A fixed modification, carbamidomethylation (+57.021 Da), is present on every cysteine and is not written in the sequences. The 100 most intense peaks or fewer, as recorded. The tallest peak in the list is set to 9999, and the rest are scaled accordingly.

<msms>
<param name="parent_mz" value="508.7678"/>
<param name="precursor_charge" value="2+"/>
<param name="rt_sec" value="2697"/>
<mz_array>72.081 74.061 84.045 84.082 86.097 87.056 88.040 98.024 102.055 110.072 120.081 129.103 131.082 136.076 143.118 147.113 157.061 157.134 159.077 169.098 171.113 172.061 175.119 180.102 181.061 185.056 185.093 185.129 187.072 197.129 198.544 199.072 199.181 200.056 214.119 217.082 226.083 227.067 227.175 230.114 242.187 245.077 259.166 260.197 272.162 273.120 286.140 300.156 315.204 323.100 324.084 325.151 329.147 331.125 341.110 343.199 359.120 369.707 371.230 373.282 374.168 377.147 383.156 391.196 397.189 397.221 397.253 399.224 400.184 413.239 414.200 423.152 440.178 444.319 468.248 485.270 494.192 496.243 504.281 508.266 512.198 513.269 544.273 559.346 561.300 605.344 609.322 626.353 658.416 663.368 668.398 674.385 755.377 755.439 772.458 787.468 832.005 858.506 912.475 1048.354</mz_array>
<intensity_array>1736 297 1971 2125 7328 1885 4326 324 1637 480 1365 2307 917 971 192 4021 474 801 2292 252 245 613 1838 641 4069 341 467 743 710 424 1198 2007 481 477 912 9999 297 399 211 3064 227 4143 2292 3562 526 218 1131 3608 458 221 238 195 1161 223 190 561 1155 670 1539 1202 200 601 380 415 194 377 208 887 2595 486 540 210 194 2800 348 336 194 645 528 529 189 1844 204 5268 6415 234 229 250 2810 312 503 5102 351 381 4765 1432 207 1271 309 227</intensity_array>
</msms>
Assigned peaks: a2 = 217.082 | Imm-L/I = 86.097 | y5 = 559.346 | y7 = 772.458 | a1 = 88.040 | b2 = 245.077 | y1 = 147.113 | internal DAL = 300.156 | y2 = 260.197 | y6 = 658.416 | y4 = 444.319 | internal NVDA = 400.184 | y1-H2O = 129.103 | Imm-K-NH3 = 84.082 | Imm-E-H2O = 84.045 | Imm-N = 87.056 | Imm-V = 72.081 | Imm-E = 102.055 | y3 = 373.282 | internal NVD = 329.147 | b3 = 359.120 | internal VDA = 286.140 | internal NV = 214.119 | internal VDAL = 399.224 | internal AL-CO = 157.134 | internal AL = 185.129 | internal DA = 187.072 | internal DALI = 413.239 | internal LI-CO = 199.181 | b2-H2O = 227.067 | y2-H2O = 242.187 | a3 = 331.125 | internal LI = 227.175 | b4-H2O = 440.178 | b3-H2O = 341.110
Peptide: DENVDALIK [0.99]
Mods: none; Molecular formula: C43H73N11O17; Calculated monoisotopic mass: 1015.5186 Da; Error: +2.4 ppm; Bond coverage: 7 of 8; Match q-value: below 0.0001; Observed mass: 1015.521 Da; Order not shown by the fragments: D1-E2
Another precursor seems to contribute: SAALLGITDR (2+, m/z 508.79): b2 = 159.077 | y1 = 175.119 | b3 = 230.114 | b4 = 343.199 | y3 = 391.196 | y4 = 504.281 | y5 = 561.300 | y6 = 674.385 | y7 = 787.468 | y8 = 858.506

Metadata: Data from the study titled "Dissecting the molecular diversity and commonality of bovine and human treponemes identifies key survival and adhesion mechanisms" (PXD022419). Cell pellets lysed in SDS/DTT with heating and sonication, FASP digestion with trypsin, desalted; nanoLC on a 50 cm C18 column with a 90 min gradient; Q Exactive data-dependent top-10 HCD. Recorded for this sample: organism: Treponema phagedenis; material: cell pellet. The digesting enzyme was trypsin. Run on Q Exactive.